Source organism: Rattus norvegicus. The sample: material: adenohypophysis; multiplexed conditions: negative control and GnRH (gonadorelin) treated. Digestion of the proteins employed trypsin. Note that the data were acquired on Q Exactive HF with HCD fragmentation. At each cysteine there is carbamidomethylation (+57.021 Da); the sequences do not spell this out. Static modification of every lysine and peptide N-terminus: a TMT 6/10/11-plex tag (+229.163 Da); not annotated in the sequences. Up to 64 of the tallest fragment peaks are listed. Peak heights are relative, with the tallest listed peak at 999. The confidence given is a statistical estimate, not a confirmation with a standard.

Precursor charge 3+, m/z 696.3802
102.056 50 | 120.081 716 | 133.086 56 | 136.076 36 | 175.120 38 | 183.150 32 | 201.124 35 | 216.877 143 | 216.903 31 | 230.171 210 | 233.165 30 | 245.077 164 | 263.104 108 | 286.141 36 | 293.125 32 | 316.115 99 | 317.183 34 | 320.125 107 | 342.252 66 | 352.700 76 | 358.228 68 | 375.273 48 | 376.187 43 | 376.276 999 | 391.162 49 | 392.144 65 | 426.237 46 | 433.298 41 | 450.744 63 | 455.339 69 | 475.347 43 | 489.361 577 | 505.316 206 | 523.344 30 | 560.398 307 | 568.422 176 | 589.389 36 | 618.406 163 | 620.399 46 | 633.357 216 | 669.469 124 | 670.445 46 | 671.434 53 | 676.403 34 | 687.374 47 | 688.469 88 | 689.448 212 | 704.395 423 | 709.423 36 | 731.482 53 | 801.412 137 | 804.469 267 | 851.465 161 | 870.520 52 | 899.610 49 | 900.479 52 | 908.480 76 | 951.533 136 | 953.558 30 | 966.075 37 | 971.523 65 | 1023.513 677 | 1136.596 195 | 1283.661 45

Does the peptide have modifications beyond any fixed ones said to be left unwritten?
Modifications to report: none.

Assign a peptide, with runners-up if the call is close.
QFQAFGDLFDEAIK [99%]

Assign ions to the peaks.
y1	376.276
imm. F	120.081
b7	1023.513
y2	489.361
b4	704.395
y3	560.398
y5	804.469
b3	633.357
tag ion	230.171
b8	1136.596
internal DE	245.077
b5	851.465
y6	951.533
internal FD	263.104
internal FGD	320.125
internal DEA	316.115
b6	908.480
b1	358.228
internal FDE	392.144
y4-H2O	671.434
imm. E	102.056
internal AFGD	391.162
b4-NH3	687.374
b9	1283.661
internal DLF	376.187
internal GDL	286.141
a4	676.403

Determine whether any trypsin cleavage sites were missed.
Missed sites: 0.

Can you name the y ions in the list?
y1, y2, y3, y5 and y6.